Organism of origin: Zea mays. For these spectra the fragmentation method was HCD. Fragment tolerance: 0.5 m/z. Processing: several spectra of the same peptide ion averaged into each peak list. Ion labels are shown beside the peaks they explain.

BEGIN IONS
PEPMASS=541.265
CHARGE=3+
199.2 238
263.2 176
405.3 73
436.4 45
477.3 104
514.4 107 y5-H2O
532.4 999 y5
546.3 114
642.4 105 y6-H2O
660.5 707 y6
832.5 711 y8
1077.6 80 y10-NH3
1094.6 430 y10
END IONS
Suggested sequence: DGLLEDFATQGGDRK - fairly high
PTMs: none
Elemental formula: C68H108N20O26
Monoisotopic mass: 1620.7744 Da
Share of listed intensity explained: 81%
Bonds covered: 4 of 14